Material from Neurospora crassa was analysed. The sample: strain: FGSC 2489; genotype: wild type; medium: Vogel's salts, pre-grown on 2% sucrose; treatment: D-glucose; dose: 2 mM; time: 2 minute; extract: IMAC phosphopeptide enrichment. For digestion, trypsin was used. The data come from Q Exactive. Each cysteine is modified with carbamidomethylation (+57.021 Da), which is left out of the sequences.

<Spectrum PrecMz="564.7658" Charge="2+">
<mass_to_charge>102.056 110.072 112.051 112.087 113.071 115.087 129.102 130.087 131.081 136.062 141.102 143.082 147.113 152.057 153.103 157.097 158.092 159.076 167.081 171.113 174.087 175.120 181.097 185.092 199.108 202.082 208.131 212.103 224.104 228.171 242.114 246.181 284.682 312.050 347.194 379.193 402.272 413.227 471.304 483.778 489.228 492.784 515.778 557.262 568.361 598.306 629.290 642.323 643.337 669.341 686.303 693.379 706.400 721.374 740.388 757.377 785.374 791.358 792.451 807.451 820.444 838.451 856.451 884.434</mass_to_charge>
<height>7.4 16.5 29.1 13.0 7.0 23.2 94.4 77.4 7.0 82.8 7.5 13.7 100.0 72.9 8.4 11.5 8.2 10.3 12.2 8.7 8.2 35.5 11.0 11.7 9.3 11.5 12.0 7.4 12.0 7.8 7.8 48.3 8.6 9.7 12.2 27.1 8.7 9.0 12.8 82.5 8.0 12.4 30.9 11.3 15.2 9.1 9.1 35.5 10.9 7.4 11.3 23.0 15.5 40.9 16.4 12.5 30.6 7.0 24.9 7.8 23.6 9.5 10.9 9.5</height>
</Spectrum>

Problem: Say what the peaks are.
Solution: y1 +K 147.11, y2 +V 246.18, y4 +GV 402.27, b2 +AA 143.08, b4 +NR 413.23, y1-H2O 129.10, y1-NH3 130.09, y2-H2O 228.17, b6-H3PO4 629.29, b7-H3PO4 686.30, b8-H3PO4 785.37, a2 115.09, precursor-H3PO4++ 515.78, ANRM[Oxidation] internal 489.23, imm(R-NH3) 112.09

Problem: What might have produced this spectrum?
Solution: AANRM[Oxidation]S[Phospho]GVVK
Conf.: firm, 99%
Other possibilities: none in contention

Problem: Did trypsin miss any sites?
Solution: The count is 1, after R4.

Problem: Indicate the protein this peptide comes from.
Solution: non-specific serine/threonine protein kinase (stk-10, V5IQP2), residues 728 to 737.

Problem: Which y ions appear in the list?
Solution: y1, y2 and y4.

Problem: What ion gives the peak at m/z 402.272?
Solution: m/z 402.272: y4, the last 4 residues (GVVK), charge 1+.